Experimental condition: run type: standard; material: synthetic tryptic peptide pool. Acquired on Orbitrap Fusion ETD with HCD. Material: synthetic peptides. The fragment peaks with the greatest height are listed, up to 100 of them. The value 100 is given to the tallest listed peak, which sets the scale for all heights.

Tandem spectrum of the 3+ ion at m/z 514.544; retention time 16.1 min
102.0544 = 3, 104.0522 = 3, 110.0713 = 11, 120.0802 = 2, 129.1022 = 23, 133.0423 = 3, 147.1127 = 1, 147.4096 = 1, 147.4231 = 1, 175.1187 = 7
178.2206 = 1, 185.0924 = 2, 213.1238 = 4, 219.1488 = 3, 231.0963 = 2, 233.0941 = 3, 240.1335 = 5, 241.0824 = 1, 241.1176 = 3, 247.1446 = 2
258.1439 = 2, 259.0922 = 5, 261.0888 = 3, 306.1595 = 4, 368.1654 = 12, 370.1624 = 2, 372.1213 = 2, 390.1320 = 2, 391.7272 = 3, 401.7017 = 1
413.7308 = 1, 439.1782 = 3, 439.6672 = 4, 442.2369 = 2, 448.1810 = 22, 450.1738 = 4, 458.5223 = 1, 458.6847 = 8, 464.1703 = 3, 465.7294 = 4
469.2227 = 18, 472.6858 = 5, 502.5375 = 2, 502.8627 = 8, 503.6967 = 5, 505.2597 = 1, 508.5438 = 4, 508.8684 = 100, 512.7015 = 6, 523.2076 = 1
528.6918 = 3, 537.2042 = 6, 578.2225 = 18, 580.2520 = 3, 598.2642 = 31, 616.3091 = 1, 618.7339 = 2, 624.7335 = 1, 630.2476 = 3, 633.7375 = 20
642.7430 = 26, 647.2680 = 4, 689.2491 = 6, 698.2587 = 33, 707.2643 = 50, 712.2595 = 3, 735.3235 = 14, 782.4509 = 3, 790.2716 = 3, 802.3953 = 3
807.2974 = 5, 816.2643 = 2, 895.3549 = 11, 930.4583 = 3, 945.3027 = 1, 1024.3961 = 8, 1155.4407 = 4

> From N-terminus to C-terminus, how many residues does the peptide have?
Number of residues: 11.

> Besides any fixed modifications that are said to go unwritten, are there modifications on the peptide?
Yes. What should be reported: carbamidomethylation on C6.

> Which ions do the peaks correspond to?
- y1, 175.12
- y2, 306.16
- y3, 469.22
- y4, 598.26
- y5, 735.32
- y5(2+), 368.17
- y6, 895.35
- y6(2+), 448.18
- y7, 1024.40
- y7(2+), 512.70
- y8, 1155.44
- y8(2+), 578.22
- y9(2+), 642.74
- y10(2+), 707.26
- b2, 258.14
- b5, 647.27
- b6, 807.30
- b7(2+), 472.69
- b8(2+), 537.20
- b9(2+), 618.73
- y4-H2O, 580.25
- y6-H2O(2+), 439.18
- y6-NH3(2+), 439.67
- y7-H2O(2+), 503.70
- y9-H2O(2+), 633.74
- y10-H2O(2+), 698.26
- b2-H2O, 240.13
- b2-NH3, 241.12
- b3-NH3, 370.16
- b3-H2O(2+), 185.09
- b5-NH3, 630.25
- b6-NH3, 790.27
- b7-NH3(2+), 464.17
- b8-NH3(2+), 528.69
- parent-H2O(3+), 508.54
- parent-NH3(3+), 508.87
- internal EE-CO, 231.10
- internal EM-CO, 233.09
- internal EE-H2O, 241.08
- internal EE, 259.09
- internal EM, 261.09
- internal EEM-H2O, 372.12
- internal EEM, 390.13
- Imm-E, 102.05
- Imm-M, 104.05
- Imm-H, 110.07
- Imm-C(cam), 133.04

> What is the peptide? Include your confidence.
KEEMEC[Carbamidomethyl]HEYMR
Chance of being right: 0.99
Could also be: none found

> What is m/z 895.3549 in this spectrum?
m/z 895.3549 is y6: the last 6 residues (CHEYMR), charge 1+.

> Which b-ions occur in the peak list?
b2, b5, b6, b7, b8 and b9.

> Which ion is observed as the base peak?
The peak at m/z 508.8684 belongs to parent-NH3(3+), i.e. the whole peptide after loss of ammonia.